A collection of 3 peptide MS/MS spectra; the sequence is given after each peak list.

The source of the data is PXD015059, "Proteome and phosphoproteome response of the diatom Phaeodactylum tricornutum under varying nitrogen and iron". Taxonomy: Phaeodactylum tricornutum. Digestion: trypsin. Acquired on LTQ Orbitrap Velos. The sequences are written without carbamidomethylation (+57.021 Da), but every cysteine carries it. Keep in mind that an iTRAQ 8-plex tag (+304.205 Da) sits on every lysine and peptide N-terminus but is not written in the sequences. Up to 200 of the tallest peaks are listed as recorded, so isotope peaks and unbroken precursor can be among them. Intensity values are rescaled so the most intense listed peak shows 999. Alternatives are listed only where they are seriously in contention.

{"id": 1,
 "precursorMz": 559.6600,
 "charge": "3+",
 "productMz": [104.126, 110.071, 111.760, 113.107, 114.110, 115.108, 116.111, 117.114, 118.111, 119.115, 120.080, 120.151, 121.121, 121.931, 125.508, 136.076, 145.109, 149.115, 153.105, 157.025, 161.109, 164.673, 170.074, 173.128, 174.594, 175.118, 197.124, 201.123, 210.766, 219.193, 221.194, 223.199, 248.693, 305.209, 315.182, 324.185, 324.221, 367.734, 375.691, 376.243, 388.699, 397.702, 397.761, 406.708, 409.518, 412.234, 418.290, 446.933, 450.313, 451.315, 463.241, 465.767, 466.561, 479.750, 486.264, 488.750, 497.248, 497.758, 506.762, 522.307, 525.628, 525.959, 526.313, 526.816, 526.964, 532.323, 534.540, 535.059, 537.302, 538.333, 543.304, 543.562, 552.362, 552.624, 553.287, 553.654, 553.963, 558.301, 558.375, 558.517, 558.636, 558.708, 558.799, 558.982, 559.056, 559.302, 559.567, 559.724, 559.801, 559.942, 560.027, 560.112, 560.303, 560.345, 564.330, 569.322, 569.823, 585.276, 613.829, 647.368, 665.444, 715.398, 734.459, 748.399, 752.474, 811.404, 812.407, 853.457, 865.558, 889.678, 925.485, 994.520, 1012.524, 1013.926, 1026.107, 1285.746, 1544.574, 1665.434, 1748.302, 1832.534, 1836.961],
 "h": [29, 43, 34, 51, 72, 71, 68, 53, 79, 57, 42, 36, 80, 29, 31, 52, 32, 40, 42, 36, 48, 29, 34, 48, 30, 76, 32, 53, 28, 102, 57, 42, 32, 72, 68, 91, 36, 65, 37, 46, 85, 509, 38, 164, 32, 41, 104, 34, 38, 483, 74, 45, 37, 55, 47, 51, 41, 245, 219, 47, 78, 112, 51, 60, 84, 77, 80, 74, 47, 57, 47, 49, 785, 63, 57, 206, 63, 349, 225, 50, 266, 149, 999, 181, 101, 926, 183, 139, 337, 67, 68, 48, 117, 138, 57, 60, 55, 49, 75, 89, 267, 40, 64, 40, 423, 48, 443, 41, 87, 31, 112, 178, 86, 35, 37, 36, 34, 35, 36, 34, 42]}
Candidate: GTTTM(ox)ISLTK
ID confidence: 99%
Lower-ranked matches: n/a
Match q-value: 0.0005
Peaks accounted for: 113.107 tag reporter, 114.110 tag reporter, 115.108 tag reporter, 116.111 tag reporter, 117.114 tag reporter, 118.111 tag reporter, 119.115 tag reporter, 121.121 tag reporter, 173.128 int(IS-CO), 201.123 int(IS), 305.209 whole tag, 324.221 y3-H2O++, 367.734 y4-H2O++, 451.315 y1+, 552.362 y2+, 553.654 precursor-H2O+++, 564.330 b3+, 647.368 b4-H2O+, 665.444 y3+, 734.459 y4-H2O+, 752.474 y4+, 812.407 b5+, 865.558 y5+, 925.485 b6+, 994.520 b7-H2O+, 1012.524 b7+

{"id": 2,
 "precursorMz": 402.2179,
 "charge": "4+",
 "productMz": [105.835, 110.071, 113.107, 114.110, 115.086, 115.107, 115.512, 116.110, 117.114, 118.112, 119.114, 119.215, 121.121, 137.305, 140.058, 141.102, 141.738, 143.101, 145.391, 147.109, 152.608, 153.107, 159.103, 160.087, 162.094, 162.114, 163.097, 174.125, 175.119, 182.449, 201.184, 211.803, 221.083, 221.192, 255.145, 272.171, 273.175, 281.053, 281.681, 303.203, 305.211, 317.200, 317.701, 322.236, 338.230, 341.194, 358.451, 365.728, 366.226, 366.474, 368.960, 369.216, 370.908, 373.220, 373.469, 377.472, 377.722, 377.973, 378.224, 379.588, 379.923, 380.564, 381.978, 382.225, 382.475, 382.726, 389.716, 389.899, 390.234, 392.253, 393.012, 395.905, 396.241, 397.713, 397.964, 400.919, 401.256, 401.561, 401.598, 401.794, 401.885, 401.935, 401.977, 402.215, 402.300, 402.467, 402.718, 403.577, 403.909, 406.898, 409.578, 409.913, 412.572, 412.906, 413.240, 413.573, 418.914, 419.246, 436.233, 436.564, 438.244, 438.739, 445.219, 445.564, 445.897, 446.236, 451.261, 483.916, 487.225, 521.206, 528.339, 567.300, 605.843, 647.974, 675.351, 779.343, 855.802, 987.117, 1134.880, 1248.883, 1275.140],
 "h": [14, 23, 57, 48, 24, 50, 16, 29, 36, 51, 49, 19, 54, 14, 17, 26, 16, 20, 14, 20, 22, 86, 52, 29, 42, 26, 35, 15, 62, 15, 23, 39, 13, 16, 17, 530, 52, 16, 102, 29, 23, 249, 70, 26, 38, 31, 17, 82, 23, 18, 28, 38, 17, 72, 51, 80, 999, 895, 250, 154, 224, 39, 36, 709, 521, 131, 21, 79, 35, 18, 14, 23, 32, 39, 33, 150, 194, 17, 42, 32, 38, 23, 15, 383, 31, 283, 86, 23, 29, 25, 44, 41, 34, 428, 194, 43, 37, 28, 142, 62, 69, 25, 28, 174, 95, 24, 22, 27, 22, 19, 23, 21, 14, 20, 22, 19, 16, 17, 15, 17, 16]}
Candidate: TRAPPPSRS(ph)PR
ID confidence: 95%
Lower-ranked matches: n/a
Peaks accounted for: 113.107 tag reporter, 114.110 tag reporter, 115.107 tag reporter, 116.110 tag reporter, 117.114 tag reporter, 118.112 tag reporter, 119.114 tag reporter, 121.121 tag reporter, 175.119 y1+, 255.145 y2-NH3+, 272.171 y2+, 273.175 y2+ M+1, 281.681 b2++, 305.211 whole tag, 317.200 b3++, 317.701 b3++ M+1, 341.194 y3-H3PO4+, 365.728 b4++, 366.226 b4++ M+1, 377.722 precursor-H3PO4++++, 377.973 precursor-H3PO4++++ M+1, 378.224 precursor-H3PO4++++ M+2, 389.716 y7-H3PO4++, 389.899 b8+++, 390.234 b8+++ M+1, 397.713 precursor-H2O++++, 397.964 precursor-NH3++++, 402.215 precursor++++, 402.467 precursor++++ M+1, 402.718 precursor++++ M+2, 438.244 y8-H3PO4++, 445.564 b9+++, 445.897 b9+++ M+1, 446.236 b9+++ M+2, 487.225 y8++, 779.343 y6+

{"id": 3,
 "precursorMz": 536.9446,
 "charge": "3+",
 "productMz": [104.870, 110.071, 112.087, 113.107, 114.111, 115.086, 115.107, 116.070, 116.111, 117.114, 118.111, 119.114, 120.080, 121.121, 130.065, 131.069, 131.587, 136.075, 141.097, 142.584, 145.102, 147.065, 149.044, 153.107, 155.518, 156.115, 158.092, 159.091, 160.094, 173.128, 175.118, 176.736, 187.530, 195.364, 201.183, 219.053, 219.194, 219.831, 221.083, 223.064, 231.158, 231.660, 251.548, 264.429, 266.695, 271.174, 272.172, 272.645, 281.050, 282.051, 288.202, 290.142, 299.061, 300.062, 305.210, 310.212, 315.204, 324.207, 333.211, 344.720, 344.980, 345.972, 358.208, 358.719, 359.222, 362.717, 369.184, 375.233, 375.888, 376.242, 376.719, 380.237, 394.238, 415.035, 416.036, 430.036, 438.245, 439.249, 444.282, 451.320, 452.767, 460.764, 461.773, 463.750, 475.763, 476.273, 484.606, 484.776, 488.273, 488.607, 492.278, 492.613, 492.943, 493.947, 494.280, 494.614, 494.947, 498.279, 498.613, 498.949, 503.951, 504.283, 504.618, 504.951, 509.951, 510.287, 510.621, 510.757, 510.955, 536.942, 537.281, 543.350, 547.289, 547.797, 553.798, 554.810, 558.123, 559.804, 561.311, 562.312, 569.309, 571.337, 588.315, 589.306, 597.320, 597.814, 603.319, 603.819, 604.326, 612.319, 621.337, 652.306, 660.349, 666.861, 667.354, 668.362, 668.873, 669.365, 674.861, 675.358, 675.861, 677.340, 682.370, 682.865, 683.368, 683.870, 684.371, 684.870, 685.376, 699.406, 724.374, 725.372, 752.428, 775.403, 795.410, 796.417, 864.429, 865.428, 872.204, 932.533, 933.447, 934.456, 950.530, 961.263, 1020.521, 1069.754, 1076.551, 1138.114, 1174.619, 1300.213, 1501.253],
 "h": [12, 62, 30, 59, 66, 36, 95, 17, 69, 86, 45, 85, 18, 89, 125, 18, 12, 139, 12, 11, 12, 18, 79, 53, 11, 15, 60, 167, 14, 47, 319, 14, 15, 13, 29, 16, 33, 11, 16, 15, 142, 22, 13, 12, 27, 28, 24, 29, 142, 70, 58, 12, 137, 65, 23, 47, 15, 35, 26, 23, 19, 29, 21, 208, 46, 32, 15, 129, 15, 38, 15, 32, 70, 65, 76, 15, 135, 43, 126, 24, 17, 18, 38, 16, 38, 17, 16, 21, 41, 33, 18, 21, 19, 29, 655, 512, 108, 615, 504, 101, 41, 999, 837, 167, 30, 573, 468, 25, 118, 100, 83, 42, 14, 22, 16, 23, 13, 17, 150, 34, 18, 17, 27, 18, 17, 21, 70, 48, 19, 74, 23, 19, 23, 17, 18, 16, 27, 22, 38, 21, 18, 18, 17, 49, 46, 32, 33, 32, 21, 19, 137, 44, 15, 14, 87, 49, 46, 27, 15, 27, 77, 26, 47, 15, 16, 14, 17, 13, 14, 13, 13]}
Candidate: RVSS(ph)AYWSIR
ID confidence: 85%
Lower-ranked matches: RVS(ph)SAYWSIR (prob. 15%)
Positional isomers that this scan does not fully resolve.
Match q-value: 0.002
Peaks accounted for under the best match: 112.087 immonium R-NH3, 113.107 tag reporter, 114.111 tag reporter, 115.107 tag reporter, 116.111 tag reporter, 117.114 tag reporter, 118.111 tag reporter, 119.114 tag reporter, 121.121 tag reporter, 136.075 immonium Y, 158.092 y1-NH3+, 159.091 immonium W, 160.094 immonium W M+1, 175.118 y1+, 231.158 b1++, 231.660 b1++ M+1, 271.174 y2-NH3+, 272.645 y4-NH3++, 288.202 y2+, 305.210 whole tag, 315.204 b3-H2O++, 324.207 b3++, 358.208 y3-NH3+, 358.719 b4-H3PO4++, 359.222 b4-H3PO4++ M+1, 375.233 y3+, 394.238 b5-H3PO4++, 504.283 precursor-H3PO4+++, 504.618 precursor-H3PO4+++ M+1, 504.951 precursor-H3PO4+++ M+2, 536.942 precursor+++, 537.281 precursor+++ M+1, 543.350 b2-NH3+, 561.311 y4+, 562.312 y4+ M+1, 612.319 b8-H3PO4++, 652.306 b8-H2O++, 724.374 y5+, 725.372 y5+ M+1, 795.410 y6+, 796.417 y6+ M+1, 864.429 y7-H3PO4+, 865.428 y7-H3PO4+ M+1, 950.530 b6-H3PO4+